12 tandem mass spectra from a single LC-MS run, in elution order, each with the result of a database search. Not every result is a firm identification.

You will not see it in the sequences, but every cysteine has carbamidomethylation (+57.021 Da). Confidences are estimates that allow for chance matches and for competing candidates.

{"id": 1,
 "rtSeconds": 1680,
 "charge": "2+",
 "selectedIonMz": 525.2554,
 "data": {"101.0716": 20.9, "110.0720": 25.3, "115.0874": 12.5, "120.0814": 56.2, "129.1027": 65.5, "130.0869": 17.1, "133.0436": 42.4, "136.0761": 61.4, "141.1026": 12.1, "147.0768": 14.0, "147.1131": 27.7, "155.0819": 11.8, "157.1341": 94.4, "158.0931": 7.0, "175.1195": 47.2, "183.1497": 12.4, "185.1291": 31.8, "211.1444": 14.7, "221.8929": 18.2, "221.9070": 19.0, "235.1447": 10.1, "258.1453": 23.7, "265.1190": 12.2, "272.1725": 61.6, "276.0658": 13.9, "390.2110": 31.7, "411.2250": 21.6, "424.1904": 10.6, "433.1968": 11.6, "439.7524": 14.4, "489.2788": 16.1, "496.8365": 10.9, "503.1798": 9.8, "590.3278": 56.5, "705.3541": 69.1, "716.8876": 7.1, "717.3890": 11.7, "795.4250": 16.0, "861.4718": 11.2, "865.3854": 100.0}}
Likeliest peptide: ALCDTVTNR
Estimated confidence: 0.99
Mass error: -0.9 ppm
Explained intensity: 47%
Organism: Homo sapiens
Precursor neutral mass: 1048.496 Da
Annotation: imm C(cam) = 133.0436, a2 = 157.1341, y1-NH3 = 158.0931, y1 = 175.1195, b2 = 185.1291, internal CD = 276.0658, y3 = 390.2110, y7-H2O^2+ = 424.1904, y7^2+ = 433.1968, y4 = 489.2788, y5 = 590.3278, y6 = 705.3541, y7 = 865.3854

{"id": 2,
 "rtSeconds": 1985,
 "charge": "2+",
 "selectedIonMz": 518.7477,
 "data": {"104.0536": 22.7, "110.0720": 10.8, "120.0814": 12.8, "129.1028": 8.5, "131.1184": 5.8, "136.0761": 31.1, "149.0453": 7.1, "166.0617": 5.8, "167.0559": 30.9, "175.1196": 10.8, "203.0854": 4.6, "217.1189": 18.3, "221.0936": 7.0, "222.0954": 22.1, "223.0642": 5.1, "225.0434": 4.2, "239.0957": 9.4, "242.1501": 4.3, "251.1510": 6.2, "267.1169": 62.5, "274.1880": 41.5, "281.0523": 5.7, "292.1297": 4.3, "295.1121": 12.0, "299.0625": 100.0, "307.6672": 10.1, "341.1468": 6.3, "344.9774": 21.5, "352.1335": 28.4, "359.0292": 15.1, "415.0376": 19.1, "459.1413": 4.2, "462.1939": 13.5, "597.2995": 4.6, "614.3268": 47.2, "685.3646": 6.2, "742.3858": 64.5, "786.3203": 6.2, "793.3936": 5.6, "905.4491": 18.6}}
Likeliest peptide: MYGAPQDVR
Estimated confidence: 0.99
Mass error: +0.1 ppm
Explained intensity: 52%
Organism: Homo sapiens
Precursor neutral mass: 1035.481 Da
Annotation: imm M = 104.0536, imm Y = 136.0761, y1 = 175.1196, internal YG = 221.0936, a2 = 267.1169, y2 = 274.1880, internal YGA = 292.1297, b2 = 295.1121, y5^2+ = 307.6672, internal PQD = 341.1468, b3 = 352.1335, y5-NH3 = 597.2995, y5 = 614.3268, y6 = 685.3646, y7 = 742.3858, y8 = 905.4491

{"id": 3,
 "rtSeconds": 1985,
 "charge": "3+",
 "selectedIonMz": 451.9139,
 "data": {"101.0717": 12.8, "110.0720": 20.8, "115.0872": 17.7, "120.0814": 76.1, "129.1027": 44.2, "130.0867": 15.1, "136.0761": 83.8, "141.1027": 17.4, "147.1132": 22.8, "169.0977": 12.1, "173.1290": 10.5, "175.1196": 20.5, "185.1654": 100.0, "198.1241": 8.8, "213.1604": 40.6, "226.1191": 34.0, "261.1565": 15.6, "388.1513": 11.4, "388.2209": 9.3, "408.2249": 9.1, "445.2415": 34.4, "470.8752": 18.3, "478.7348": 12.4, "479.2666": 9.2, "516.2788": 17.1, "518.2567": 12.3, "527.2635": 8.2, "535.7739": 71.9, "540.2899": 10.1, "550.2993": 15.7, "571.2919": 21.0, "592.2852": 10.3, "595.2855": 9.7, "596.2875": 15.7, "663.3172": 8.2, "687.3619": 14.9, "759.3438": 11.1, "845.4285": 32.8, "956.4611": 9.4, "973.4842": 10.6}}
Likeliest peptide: IVAPQSAHAAFNK
Estimated confidence: 0.99
Mass error: -0.2 ppm
Explained intensity: 69%
Organism: Homo sapiens
Precursor neutral mass: 1352.720 Da
Annotation: imm Q = 101.0717, imm H = 110.0720, imm F = 120.0814, y1-H2O = 129.1027, y1-NH3 = 130.0867, internal AP-CO = 141.1027, y1 = 147.1132, internal AP = 169.0977, a2 = 185.1654, internal PQ-CO = 198.1241, b2 = 213.1604, internal PQ = 226.1191, y2 = 261.1565, y3 = 408.2249, y9-NH3^2+ = 478.7348, y4 = 479.2666, y10-NH3^2+ = 527.2635, y10^2+ = 535.7739, y5 = 550.2993, y11^2+ = 571.2919, internal PQSAHA = 592.2852, y6 = 687.3619, y8 = 845.4285, y9-NH3 = 956.4611, y9 = 973.4842

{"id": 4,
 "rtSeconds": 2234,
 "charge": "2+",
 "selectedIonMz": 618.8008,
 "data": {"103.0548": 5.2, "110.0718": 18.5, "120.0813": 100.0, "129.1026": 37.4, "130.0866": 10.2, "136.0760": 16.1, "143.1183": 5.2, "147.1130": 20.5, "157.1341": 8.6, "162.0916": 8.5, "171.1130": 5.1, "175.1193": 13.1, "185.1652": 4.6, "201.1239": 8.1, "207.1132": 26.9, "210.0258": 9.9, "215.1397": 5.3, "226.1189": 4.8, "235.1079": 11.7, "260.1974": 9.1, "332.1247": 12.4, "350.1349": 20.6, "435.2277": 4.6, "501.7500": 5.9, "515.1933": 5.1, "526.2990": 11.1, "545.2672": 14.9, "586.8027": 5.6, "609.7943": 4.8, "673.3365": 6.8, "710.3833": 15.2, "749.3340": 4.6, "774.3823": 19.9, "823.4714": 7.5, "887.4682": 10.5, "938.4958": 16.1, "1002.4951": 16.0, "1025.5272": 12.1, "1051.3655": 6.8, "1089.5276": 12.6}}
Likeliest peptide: FSDLTM[Oxidation]HELK
Estimated confidence: 0.99
Mass error: +1.1 ppm
Explained intensity: 81%
Organism: Homo sapiens
Precursor neutral mass: 1235.587 Da
Annotation: imm H = 110.0718, imm F = 120.0813, y1-H2O = 129.1026, y1-NH3 = 130.0866, y1 = 147.1130, a2 = 207.1132, internal LT = 215.1397, b2 = 235.1079, y2 = 260.1974, b3-H2O = 332.1247, b3 = 350.1349, y7-H2O^2+ = 435.2277, y8^2+ = 501.7500, internal TM[Oxidation]HE = 515.1933, y4 = 526.2990, y9^2+ = 545.2672, parent-CH4SO^2+ = 586.8027, parent-H2O^2+ = 609.7943, y5 = 673.3365, y6-CH4SO = 710.3833, y6 = 774.3823, y7-CH4SO = 823.4714, y7 = 887.4682, y8-CH4SO = 938.4958, y8 = 1002.4951, y9-CH4SO = 1025.5272, y9 = 1089.5276

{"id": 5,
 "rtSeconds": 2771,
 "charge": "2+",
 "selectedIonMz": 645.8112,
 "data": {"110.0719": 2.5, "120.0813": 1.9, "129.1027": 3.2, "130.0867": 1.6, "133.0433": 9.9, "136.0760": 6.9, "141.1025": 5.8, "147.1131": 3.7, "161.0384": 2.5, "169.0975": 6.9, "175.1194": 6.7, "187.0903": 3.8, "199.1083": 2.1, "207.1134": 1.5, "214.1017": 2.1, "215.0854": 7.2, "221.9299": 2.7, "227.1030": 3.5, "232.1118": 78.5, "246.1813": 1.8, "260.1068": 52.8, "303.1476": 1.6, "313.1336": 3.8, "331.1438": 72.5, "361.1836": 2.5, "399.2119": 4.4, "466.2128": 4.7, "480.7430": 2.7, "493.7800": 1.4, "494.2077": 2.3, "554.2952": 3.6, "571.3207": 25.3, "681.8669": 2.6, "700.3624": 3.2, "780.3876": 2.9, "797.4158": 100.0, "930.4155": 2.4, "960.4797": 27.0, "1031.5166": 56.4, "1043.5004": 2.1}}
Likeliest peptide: CVAYPEPLGER
Estimated confidence: 0.99
Mass error: +0.3 ppm
Explained intensity: 89%
Organism: Homo sapiens
Precursor neutral mass: 1289.608 Da
Annotation: a1 = 133.0433, imm Y = 136.0760, y1 = 175.1194, internal PE-CO = 199.1083, internal PE = 227.1030, a2 = 232.1118, b2 = 260.1068, a3 = 303.1476, b3-H2O = 313.1336, b3 = 331.1438, y3 = 361.1836, y7^2+ = 399.2119, a4 = 466.2128, y8^2+ = 480.7430, b4 = 494.2077, y5-NH3 = 554.2952, y5 = 571.3207, y6 = 700.3624, y7-NH3 = 780.3876, y7 = 797.4158, y8 = 960.4797, y9 = 1031.5166

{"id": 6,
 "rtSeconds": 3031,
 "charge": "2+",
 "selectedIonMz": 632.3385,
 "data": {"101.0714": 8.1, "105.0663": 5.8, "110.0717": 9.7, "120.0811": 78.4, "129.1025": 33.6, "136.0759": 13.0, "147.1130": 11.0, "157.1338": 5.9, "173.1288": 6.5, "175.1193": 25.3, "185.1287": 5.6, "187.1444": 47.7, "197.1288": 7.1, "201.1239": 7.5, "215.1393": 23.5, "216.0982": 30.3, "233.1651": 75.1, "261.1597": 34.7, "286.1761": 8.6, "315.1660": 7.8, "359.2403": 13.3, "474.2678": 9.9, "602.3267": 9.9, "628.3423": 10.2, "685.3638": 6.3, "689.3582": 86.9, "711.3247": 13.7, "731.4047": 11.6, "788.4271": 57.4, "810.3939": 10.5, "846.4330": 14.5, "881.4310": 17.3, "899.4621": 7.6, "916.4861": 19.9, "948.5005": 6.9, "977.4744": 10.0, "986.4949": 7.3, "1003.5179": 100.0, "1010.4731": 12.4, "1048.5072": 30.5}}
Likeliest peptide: FLSQVSQDALR
Estimated confidence: 0.99
Mass error: +0.4 ppm
Explained intensity: 66%
Organism: Homo sapiens
Precursor neutral mass: 1262.662 Da
Annotation: imm Q = 101.0714, imm F = 120.0811, internal AL-CO = 157.1338, internal LS-CO = 173.1288, y1 = 175.1193, internal AL = 185.1287, internal LS = 201.1239, internal SQ = 216.0982, a2 = 233.1651, b2 = 261.1597, internal SQV = 315.1660, y3 = 359.2403, y4 = 474.2678, y5 = 602.3267, y6 = 689.3582, y7 = 788.4271, y8-NH3 = 899.4621, y8 = 916.4861, y9-NH3 = 986.4949, y9 = 1003.5179

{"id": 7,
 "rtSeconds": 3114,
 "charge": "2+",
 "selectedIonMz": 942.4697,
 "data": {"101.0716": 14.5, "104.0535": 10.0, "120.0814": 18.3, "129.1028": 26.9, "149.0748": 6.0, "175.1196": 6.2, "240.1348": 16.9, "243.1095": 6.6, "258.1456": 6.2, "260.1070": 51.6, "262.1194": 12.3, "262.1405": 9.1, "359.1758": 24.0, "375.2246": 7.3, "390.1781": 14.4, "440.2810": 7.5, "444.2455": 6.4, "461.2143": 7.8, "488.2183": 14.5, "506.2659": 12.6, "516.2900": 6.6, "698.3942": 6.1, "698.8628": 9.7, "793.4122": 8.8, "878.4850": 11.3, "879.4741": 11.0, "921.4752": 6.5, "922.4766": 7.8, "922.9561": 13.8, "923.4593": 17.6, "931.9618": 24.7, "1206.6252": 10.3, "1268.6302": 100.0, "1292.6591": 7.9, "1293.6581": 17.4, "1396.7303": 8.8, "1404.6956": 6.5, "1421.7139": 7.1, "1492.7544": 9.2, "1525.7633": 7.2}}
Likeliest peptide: MQVEKPYESYIGANVR
Estimated confidence: 0.90
Mass error: +0.1 ppm
Explained intensity: 51%
Organism: Homo sapiens
Precursor neutral mass: 1882.925 Da
Annotation: imm Q = 101.0716, imm M = 104.0535, y1 = 175.1196, internal EK-H2O = 240.1348, internal GAN = 243.1095, internal EK = 258.1456, b2 = 260.1070, b3 = 359.1758, b4 = 488.2183, y5 = 516.2900, y12^2+ = 698.8628, y8 = 879.4741, y11 = 1268.6302, y12 = 1396.7303, y13 = 1525.7633

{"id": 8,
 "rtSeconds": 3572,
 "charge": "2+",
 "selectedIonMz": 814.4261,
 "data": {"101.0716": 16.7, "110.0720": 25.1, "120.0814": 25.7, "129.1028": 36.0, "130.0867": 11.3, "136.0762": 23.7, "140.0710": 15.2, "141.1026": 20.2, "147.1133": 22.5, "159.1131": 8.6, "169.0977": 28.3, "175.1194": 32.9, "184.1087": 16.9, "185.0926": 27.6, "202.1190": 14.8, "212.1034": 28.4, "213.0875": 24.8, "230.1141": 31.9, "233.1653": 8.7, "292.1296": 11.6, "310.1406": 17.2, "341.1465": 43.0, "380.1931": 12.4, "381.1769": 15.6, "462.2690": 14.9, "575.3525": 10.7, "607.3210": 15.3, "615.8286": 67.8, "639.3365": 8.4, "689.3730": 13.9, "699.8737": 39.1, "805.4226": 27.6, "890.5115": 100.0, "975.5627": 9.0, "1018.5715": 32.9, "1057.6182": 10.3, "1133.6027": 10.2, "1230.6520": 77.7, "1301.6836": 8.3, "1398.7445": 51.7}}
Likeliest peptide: QTPAPDQPFALSTVR
Estimated confidence: 0.99
Mass error: +0.7 ppm
Explained intensity: 76%
Organism: Homo sapiens
Precursor neutral mass: 1626.838 Da
Annotation: a1 = 101.0716, imm F = 120.0814, internal PA-CO = 141.1026, internal PA = 169.0977, y1 = 175.1194, a2 = 202.1190, b2-H2O = 212.1034, b2-NH3 = 213.0875, b2 = 230.1141, b3-NH3 = 310.1406, internal PDQ = 341.1465, b4-H2O = 380.1931, b4-NH3 = 381.1769, y4 = 462.2690, y5 = 575.3525, y11-NH3^2+ = 607.3210, y11^2+ = 615.8286, y13^2+ = 699.8737, parent-H2O^2+ = 805.4226, y8 = 890.5115, y9 = 1018.5715, y10 = 1133.6027, y11 = 1230.6520, y12 = 1301.6836, y13 = 1398.7445

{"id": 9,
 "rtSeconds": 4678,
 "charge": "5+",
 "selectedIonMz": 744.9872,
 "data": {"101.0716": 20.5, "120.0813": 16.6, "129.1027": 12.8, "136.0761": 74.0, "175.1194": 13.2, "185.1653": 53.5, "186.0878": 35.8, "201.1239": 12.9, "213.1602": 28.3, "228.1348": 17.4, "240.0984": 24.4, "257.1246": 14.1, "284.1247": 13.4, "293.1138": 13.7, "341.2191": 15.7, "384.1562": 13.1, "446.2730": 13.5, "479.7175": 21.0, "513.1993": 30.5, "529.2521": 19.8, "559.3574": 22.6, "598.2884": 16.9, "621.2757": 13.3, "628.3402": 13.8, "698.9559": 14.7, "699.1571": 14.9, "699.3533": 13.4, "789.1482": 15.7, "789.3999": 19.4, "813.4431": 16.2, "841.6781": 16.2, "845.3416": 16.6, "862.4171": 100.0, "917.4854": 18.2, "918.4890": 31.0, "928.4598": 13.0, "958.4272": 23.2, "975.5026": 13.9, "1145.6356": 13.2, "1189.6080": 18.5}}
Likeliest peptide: LVQQVDEDDAIYHVTSPALGGHTKPQDFVILASR selected as M+1
Estimated confidence: 0.60
Precursor neutral mass: 3719.900 Da (M+1 peak)
Annotation: imm Q = 101.0716, imm F = 120.0813, imm Y = 136.0761, y1 = 175.1194, a2 = 185.1653, b2 = 213.1602, internal LGG = 228.1348, b3 = 341.2191, y4 = 446.2730, y5 = 559.3574, y15^2+ = 813.4431, y10 = 1145.6356

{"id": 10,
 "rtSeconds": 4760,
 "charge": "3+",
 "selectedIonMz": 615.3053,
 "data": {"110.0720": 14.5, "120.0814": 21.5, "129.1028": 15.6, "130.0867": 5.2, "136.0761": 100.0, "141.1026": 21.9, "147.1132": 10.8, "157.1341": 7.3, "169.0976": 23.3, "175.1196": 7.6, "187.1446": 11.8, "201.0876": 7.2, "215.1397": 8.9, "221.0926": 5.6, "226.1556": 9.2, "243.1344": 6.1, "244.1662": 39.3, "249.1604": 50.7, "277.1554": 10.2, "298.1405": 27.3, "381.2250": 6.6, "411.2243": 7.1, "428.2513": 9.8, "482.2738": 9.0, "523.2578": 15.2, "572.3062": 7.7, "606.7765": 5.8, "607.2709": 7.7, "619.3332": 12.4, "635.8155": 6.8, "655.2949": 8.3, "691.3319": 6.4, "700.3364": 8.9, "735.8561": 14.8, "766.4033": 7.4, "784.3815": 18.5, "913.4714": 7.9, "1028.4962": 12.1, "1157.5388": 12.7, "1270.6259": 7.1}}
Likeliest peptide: IYPAELEDFFHTHPK
Estimated confidence: 0.99
Mass error: -0.0 ppm
Explained intensity: 89%
Organism: Homo sapiens
Precursor neutral mass: 1842.894 Da
Annotation: imm H = 110.0720, imm F = 120.0814, y1-H2O = 129.1028, y1-NH3 = 130.0867, imm Y = 136.0761, internal PA-CO = 141.1026, y1 = 147.1132, internal PA = 169.0976, internal AE = 201.0876, internal EL-CO = 215.1397, y2-H2O = 226.1556, internal EL = 243.1344, y2 = 244.1662, a2 = 249.1604, b2 = 277.1554, internal PAE = 298.1405, y3 = 381.2250, internal PAEL = 411.2243, y4 = 482.2738, y13^3+ = 523.2578, y5 = 619.3332, y10^2+ = 635.8155, internal PAELED = 655.2949, y11-H2O^2+ = 691.3319, y11^2+ = 700.3364, y12^2+ = 735.8561, y6 = 766.4033, y13^2+ = 784.3815, y7 = 913.4714, y8 = 1028.4962, y9 = 1157.5388, y10 = 1270.6259

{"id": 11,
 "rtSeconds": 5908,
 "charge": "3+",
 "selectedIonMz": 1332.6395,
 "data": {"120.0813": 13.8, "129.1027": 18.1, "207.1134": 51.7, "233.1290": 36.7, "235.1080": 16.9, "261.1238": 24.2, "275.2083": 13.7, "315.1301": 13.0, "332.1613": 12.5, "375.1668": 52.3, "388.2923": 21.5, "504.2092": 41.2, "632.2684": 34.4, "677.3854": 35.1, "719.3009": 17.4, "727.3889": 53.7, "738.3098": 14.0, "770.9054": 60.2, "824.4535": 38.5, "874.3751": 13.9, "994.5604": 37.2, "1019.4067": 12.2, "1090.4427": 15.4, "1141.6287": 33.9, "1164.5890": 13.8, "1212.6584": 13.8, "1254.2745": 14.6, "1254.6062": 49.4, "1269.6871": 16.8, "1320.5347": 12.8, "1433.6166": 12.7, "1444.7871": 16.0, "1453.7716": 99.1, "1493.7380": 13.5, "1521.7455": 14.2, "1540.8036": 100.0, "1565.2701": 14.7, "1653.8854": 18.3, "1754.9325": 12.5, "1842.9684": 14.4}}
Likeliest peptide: SFPYNEQSGGGEATELGQEATSTISPSGAFGLFSSDLKK selected as M+1
Estimated confidence: 0.90
Explained intensity: 90%
Organism: Homo sapiens
Precursor neutral mass: 3994.897 Da (M+1 peak)
Annotation: imm F = 120.0813, y1-H2O = 129.1027, a2 = 207.1134, internal PY-CO = 233.1290, b2 = 235.1080, internal PY = 261.1238, y2 = 275.2083, internal GQE = 315.1301, b3 = 332.1613, internal PYN = 375.1668, y3 = 388.2923, internal PYNE = 504.2092, internal PYNEQ = 632.2684, y6 = 677.3854, internal PYNEQS = 719.3009, y14^2+ = 727.3889, b6 = 738.3098, y15^2+ = 770.9054, y7 = 824.4535, y9 = 994.5604, y10 = 1141.6287, y23^2+ = 1164.5890, y11 = 1212.6584, y37^3+ = 1254.2745, y37^3+ isotope = 1254.6062, y12 = 1269.6871, y14 = 1453.7716, y31^2+ = 1521.7455, y15 = 1540.8036, y32^2+ = 1565.2701, y16 = 1653.8854, y17 = 1754.9325

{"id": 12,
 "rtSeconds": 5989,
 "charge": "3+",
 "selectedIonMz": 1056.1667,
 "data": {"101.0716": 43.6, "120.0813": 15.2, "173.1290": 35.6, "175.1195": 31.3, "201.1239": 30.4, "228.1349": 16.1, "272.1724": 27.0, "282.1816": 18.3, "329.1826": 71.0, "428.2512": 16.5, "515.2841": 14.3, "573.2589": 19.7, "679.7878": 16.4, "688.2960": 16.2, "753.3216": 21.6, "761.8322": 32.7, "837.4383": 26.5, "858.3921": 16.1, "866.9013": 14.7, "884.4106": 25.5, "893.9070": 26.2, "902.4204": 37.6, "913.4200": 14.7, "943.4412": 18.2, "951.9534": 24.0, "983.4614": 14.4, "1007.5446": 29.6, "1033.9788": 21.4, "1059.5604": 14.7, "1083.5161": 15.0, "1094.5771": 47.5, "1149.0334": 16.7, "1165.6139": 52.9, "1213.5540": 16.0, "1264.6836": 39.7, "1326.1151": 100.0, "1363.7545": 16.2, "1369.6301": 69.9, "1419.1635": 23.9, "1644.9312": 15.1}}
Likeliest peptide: SLQVSPQEMVQEIHQVLMDREDTCHR selected as M+1
Estimated confidence: 0.90
Explained intensity: 50%
Organism: Homo sapiens
Precursor neutral mass: 3165.478 Da (M+1 peak)
Annotation: imm Q = 101.0716, a2 = 173.1290, y1 = 175.1195, b2 = 201.1239, internal QV = 228.1349, b3 = 329.1826, b4 = 428.2512, b5 = 515.2841, y4 = 573.2589, b9-NH3 = 983.4614, y16^2+ = 1033.9788, y17^2+ = 1083.5161, y18^2+ = 1149.0334, y19^2+ = 1213.5540, y21^2+ = 1326.1151, y22^2+ = 1369.6301, y23^2+ = 1419.1635

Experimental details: Derived from Homo sapiens. The sample: material: bladder tissue; method: LC-MS/MS, Q Exactive HF. Fragmented using HCD.